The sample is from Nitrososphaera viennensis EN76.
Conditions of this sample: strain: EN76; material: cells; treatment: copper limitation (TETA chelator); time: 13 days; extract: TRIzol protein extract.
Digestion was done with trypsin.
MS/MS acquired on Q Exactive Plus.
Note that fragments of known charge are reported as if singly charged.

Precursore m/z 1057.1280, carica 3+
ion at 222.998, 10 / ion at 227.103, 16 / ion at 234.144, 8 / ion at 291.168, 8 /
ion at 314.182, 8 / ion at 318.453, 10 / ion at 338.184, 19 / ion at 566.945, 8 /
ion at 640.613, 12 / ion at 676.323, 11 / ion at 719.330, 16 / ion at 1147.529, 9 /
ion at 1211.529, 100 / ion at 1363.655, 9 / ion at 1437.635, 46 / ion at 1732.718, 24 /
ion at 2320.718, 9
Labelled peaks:
PE internal	227.103
y2	234.144
y6	676.323
y12^2	719.330
y10-CH4SO	1147.529
y10	1211.529
y12	1437.635
b17	1732.718
Best hit: GVAGGYGC(+57.02)FESRTDAGFPEPYM(+15.99)QNNDVSK
Match confidence: 60%
Next best: none of these, 40%
Measured neutral mass: 3168.362 Da